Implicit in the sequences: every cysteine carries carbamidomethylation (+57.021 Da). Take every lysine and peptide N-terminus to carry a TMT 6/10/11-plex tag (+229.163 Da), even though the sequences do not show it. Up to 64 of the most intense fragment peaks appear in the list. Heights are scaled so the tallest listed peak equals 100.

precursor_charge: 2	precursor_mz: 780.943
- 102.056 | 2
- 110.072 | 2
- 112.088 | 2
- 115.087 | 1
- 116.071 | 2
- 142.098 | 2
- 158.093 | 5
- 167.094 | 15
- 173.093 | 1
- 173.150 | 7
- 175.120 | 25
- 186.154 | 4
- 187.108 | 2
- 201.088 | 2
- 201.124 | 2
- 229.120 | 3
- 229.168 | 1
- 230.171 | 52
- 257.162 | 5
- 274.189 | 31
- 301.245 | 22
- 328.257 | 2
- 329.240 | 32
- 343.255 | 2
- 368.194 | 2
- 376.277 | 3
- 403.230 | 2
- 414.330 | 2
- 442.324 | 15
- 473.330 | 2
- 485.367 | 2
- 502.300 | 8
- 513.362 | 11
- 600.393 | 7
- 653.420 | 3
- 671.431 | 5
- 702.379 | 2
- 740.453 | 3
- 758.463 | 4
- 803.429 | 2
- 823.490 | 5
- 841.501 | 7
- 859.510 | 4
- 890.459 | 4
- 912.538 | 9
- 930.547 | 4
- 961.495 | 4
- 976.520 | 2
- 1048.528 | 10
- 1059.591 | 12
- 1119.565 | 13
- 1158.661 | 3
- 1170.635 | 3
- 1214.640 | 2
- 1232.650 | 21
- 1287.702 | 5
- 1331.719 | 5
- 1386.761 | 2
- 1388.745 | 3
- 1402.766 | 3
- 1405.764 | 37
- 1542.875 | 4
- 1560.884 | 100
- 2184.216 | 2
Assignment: VLASASTAEVEVR (99%)
Modifications: only the fixed ones | Formula: C64[13C]4H118N17[15N]O23 | Theoretical neutral mass: 1559.8722 Da | Matched intensity: 80% | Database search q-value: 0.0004 | Protein's organism: Cupriavidus necator | Measured neutral mass: 1559.871 Da | Stretches of unproven order: none
Marked peaks:
- 102.056 | 2 [imm E]
- 110.072 | 2 [none]
- 112.088 | 2 [imm R-NH3]
- 115.087 | 1 [none]
- 116.071 | 2 [none]
- 142.098 | 2 [none]
- 158.093 | 5 [y1-NH3]
- 167.094 | 15 [none]
- 173.093 | 1 [internal TA]
- 173.150 | 7 [none]
- 175.120 | 25 [y1]
- 186.154 | 4 [none]
- 187.108 | 2 [none]
- 201.088 | 2 [internal AE]
- 201.124 | 2 [internal EV-CO]
- 229.120 | 3 [internal EV]
- 229.168 | 1 [none]
- 230.171 | 52 [cleaved tag]
- 257.162 | 5 [y2-NH3]
- 274.189 | 31 [y2]
- 301.245 | 22 [a1]
- 328.257 | 2 [none]
- 329.240 | 32 [b1]
- 343.255 | 2 [none]
- 368.194 | 2 [none]
- 376.277 | 3 [none]
- 403.230 | 2 [y3]
- 414.330 | 2 [a2]
- 442.324 | 15 [b2]
- 473.330 | 2 [none]
- 485.367 | 2 [a3]
- 502.300 | 8 [y4]
- 513.362 | 11 [b3]
- 600.393 | 7 [b4]
- 653.420 | 3 [b5-H2O]
- 671.431 | 5 [b5]
- 702.379 | 2 [y6]
- 740.453 | 3 [b6-H2O]
- 758.463 | 4 [b6]
- 803.429 | 2 [y7]
- 823.490 | 5 [none]
- 841.501 | 7 [b7-H2O]
- 859.510 | 4 [b7]
- 890.459 | 4 [y8]
- 912.538 | 9 [b8-H2O]
- 930.547 | 4 [b8]
- 961.495 | 4 [y9]
- 976.520 | 2 [none]
- 1048.528 | 10 [y10]
- 1059.591 | 12 [b9]
- 1119.565 | 13 [y11]
- 1158.661 | 3 [b10]
- 1170.635 | 3 [none]
- 1214.640 | 2 [y12-H2O]
- 1232.650 | 21 [y12]
- 1287.702 | 5 [b11]
- 1331.719 | 5 [none]
- 1386.761 | 2 [b12]
- 1388.745 | 3 [none]
- 1402.766 | 3 [none]
- 1405.764 | 37 [none]
- 1542.875 | 4 [none]
- 1560.884 | 100 [p]
- 2184.216 | 2 [none]

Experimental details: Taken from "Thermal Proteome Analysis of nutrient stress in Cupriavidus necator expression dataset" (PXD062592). The sample was prepared from Cupriavidus necator H16. Experimental condition: strain: H16; material: cells. The peptides result from digestion with trypsin. MS/MS acquired on Q Exactive. These are deconvoluted peaks, so an ion of higher charge, the precursor included, can appear at its 1+ m/z.